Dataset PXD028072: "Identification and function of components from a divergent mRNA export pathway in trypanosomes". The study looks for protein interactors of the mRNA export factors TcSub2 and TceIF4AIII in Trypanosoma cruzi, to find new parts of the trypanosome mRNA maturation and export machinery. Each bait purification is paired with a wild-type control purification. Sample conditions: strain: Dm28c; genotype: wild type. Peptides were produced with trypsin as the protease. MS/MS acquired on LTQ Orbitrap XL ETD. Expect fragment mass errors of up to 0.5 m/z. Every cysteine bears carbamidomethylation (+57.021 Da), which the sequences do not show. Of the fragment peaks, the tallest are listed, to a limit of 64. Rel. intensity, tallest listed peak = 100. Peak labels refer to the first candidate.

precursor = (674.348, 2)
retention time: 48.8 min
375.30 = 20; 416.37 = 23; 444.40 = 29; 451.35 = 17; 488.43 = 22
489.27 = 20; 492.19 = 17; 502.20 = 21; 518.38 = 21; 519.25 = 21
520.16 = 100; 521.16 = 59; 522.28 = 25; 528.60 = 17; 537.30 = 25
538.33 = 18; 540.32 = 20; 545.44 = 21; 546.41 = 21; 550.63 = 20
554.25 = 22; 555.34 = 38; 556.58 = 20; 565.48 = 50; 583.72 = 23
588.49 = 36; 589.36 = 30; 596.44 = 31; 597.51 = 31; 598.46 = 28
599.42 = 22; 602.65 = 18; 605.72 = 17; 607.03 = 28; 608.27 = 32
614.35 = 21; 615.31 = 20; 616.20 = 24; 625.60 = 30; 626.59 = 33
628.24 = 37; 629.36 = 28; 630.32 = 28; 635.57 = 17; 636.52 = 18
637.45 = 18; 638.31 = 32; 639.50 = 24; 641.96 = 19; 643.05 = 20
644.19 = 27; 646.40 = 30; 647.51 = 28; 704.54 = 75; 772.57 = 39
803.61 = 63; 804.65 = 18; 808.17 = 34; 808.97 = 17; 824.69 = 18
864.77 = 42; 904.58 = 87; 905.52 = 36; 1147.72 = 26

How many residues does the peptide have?
12 residues long.

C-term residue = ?
Arginine, i.e. R.

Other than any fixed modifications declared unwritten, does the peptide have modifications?
Nope.

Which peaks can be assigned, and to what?
375.30 y3 +EAR; 488.43 y4 +L; 704.54 y6 +DT; 803.61 y7 +V; 904.58 y8 +T; 1147.72 y10 +GW; 444.40 b4; 545.44 b5 +T; 416.37 a4; 804.65 y7 13C; 905.52 y8 13C

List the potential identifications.
VTGWTVDTLEAR
Confidence: secure